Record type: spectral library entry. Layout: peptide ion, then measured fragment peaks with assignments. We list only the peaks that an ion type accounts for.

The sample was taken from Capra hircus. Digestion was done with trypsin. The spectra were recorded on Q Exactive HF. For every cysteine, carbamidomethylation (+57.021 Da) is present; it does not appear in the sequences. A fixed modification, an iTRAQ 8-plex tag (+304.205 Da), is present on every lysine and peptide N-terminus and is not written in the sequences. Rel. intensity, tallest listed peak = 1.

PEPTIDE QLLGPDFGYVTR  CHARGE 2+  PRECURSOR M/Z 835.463
(136.0760 | 0.23) <imm. Y> | (175.1190 | 0.42) <y1> | (213.0889 | 0.10) <int(PD)> | (270.1111 | 0.15) <int(GPD)> | (358.2126 | 0.08) <y3-NH3> | (405.2710 | 0.13) <a1> | (433.2663 | 1.00) <b1> | (518.3511 | 0.10) <a2> | (546.3517 | 0.28) <b2> | (659.4357 | 0.13) <b3>
(742.3901 | 0.66) <y6> | (954.4827 | 0.07) <y8> | (955.4827 | 0.08) <y8 iso1> | (1011.4982 | 0.14) <y9> | (1124.5726 | 0.15) <y10> | (1237.6770 | 0.08) <y11>
Conf.: 0.99

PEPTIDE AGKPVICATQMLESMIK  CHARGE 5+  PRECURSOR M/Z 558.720
(101.0713 | 0.09) <imm. Q> | (102.0555 | 0.05) <imm. E> | (104.0527 | 0.43) <imm. M> | (133.0428 | 0.09) <imm. C(cam)> | (282.7023 | 0.07) <y2²⁺> | (305.2080 | 0.11) <intact tag> | (361.1539 | 0.04) <int(TQM)> | (376.2456 | 0.08) <b1> | (433.2853 | 1.00) <b3²⁺> | (451.3142 | 0.79) <y1>
(531.3461 | 0.53) <b5²⁺> | (564.3969 | 0.29) <y2> | (587.8871 | 0.42) <b6²⁺> | (667.9014 | 0.15) <b7²⁺> | (703.4258 | 0.14) <b8²⁺> | (744.9316 | 0.09) <b9-H2O²⁺> | (753.9436 | 0.08) <b9²⁺> | (808.9688 | 0.09) <b10-H2O²⁺> | (817.9731 | 0.16) <b10²⁺>
Conf.: 0.99

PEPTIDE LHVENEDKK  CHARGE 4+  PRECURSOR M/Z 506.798
(102.0554 | 0.03) <imm. E> | (110.0713 | 1.00) <imm. H> | (278.1789 | 0.34) <b2²⁺> | (327.7148 | 0.04) <b3²⁺> | (390.2974 | 0.07) <a1> | (392.2378 | 0.03) <b4²⁺> | (418.2919 | 0.64) <b1> | (442.3065 | 0.03) <y2²⁺> | (451.3136 | 0.09) <y1> | (499.8210 | 0.02) <y3²⁺>
(527.3572 | 0.06) <a2> | (555.3493 | 0.14) <b2> | (621.3594 | 0.02) <y5²⁺> | (685.8898 | 0.03) <y6²⁺>
Conf.: 0.99

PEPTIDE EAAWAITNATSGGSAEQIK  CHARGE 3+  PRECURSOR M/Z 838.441
(101.0708 | 0.06) <imm. Q> | (159.0918 | 0.13) <imm. W> | (216.0985 | 0.15) <int(GSA)> | (287.1352 | 0.07) <int(TNA)> | (434.2511 | 0.34) <b1> | (451.3139 | 0.61) <y1> | (505.2875 | 0.26) <b2> | (564.4001 | 0.21) <y2> | (576.3266 | 0.60) <b3> | (692.4586 | 0.12) <y3>
(762.4067 | 0.55) <b4> | (821.4991 | 0.15) <y4> | (833.4424 | 1.00) <b5> | (946.5214 | 0.28) <b6> | (1047.5674 | 0.08) <b7> | (1161.6293 | 0.06) <b8> | (1180.6360 | 0.09) <y9>
Conf.: 0.90

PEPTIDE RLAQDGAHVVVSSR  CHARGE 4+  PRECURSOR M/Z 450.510
(110.0713 | 1.00) <imm. H> | (158.0925 | 0.04) <y1-NH3> | (175.1193 | 0.05) <y1> | (305.2134 | 0.04) <intact tag> | (332.1571 | 0.06) <y3-NH3> | (349.1837 | 0.05) <y3> | (387.2480 | 0.05) <b4²⁺> | (444.7601 | 0.20) <b5²⁺> | (448.2535 | 0.12) <y4> | (473.2727 | 0.36) <b6²⁺>
(508.7915 | 0.19) <b7²⁺> | (547.3203 | 0.19) <y5> | (646.3901 | 0.06) <y6> | (945.5312 | 0.05) <b6> | (1016.5708 | 0.05) <b7>
Conf.: 0.98